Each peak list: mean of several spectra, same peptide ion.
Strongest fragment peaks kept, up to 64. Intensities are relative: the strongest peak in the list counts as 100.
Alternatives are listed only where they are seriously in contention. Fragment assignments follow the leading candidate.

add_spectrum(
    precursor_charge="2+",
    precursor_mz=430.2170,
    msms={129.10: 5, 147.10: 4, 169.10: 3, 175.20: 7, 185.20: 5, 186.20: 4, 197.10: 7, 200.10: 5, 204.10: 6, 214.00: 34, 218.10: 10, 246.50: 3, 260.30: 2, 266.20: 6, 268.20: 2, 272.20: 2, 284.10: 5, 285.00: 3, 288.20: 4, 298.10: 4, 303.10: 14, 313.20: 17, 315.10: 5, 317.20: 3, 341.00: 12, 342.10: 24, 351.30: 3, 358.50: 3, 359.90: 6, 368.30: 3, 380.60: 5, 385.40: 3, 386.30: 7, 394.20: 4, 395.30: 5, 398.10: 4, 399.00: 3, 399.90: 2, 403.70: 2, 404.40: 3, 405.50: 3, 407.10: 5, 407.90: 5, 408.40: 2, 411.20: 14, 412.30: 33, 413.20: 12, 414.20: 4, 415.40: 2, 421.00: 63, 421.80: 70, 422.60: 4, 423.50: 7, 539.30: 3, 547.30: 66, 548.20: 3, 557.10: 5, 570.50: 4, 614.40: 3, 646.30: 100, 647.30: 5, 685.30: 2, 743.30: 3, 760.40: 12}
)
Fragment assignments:
* 175.20 = y1 +R
* 303.10 = y2 +Q
* 547.30 = y4 +DE
* 646.30 = y5 +V
* 760.40 = y6 +N
* 214.00 = b2 +VN
* 313.20 = b3 +V
* 685.30 = b6 +DEQ
* 743.30 = y6-NH3
* 197.10 = b2-NH3
* 411.20 = b4-NH3
* 539.30 = b5-H2O
* 421.00 = precursor-H2O^2+
* 548.20 = y4 M+1
* 647.30 = y5 M+1
Interpretation: VNVDEQR [secure]
Mods: none
Calculated monoisotopic mass: 858.4195 Da
Intensity explained: 52%
Bonds covered: 5 of 6
Taxon: Schizosaccharomyces pombe

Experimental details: The sample was sourced from Schizosaccharomyces pombe. Ion dissociation was performed by CID. Fragment tolerance: 0.5 m/z.